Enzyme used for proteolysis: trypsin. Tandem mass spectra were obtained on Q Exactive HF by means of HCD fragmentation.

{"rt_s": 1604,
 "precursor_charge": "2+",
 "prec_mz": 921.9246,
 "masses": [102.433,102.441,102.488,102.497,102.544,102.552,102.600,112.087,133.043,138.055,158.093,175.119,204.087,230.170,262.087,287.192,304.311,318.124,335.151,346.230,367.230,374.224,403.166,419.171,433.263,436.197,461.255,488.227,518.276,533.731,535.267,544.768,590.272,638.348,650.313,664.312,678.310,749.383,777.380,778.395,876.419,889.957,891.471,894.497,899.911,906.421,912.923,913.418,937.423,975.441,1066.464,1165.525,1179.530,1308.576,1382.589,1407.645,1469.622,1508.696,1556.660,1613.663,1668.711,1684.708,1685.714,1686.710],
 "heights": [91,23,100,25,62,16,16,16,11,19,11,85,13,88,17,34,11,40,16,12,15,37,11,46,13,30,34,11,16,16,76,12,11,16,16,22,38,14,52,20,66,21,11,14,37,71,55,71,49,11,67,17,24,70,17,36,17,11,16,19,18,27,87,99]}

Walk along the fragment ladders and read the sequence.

The precursor at m/z 921.9246 with charge 2+ has a neutral mass of 1841.835 Da.

y series from the C-terminal end, starting value H2O + H+ (19.018):
y1 175.119: +156.101 = R
y2 335.151: +160.032 = C(+57.02)
y3 436.197: +101.046 = T
y4 535.267: +99.070 = V
y5 664.312: +129.045 = E
y7 937.423: +273.111 = a gap that may be C(+57.02) + L/I, or S + W (this step gives no order)
y9 1165.525: +228.102 = a gap that may be D + L/I, or E + V, or M + P, or N + N (this step gives no order)
y11 1382.589: +217.064 = a gap that may be C(+57.02) + G (this step gives no order)
y12 1469.622: +87.033 = S
y13 1556.660: +87.038 = S
From the final y ion to the whole peptide (MH+): 286.18 = G with the terminal +229.16

b ions read from the N-terminal end; the starting point is a proton (1.007):
b1 287.192: +286.185 = G with the terminal +229.16
b2 374.224: +87.032 = S
b3 461.255: +87.031 = S
b4 518.276: +57.021 = G
b5 678.310: +160.034 = C(+57.02)
b6 777.380: +99.070 = V
b7 906.421: +129.041 = E
b8 1066.464: +160.043 = C(+57.02)
b9 1179.530: +113.066 = L/I
b10 1308.576: +129.046 = E
b11 1407.645: +99.069 = V
b12 1508.696: +101.051 = T
b13 1668.711: +160.015 = C(+57.02)
From the end of the b ladder to the whole peptide (MH+, less water): 156.12 = R

The peptide comes out as [TMT6plex]-GSSGC[Carbamidomethyl]VEC[Carbamidomethyl]LEVTC[Carbamidomethyl]R, calculated mass 1841.827 Da. The masses do not tell L from I, so that choice is not read from the ladders.

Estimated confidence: almost certain
Explained peaks:
immonium R-NH3 112.09
immonium C(cam) 133.04
y1-NH3 158.09
y1 175.12
whole tag 230.17
int TC[Carbamidomethyl] 262.09
b1 287.19
y2-NH3 318.12
y2 335.15
a2 346.23
b2 374.22
int EC[Carbamidomethyl]L 403.17
y3-NH3 419.17
a3 433.26
y3 436.20
b3 461.26
b4 518.28
y8++ 533.73
y4 535.27
a5 650.31
y5 664.31
b5 678.31
a6 749.38
b6 777.38
b7 906.42
precursor-H2O++ 912.92
precursor-NH3++ 913.42
y7 937.42
b8 1066.46
y9 1165.53
b9 1179.53
b10 1308.58
y11 1382.59
b11 1407.65
y12 1469.62
b12 1508.70
y13 1556.66
b13 1668.71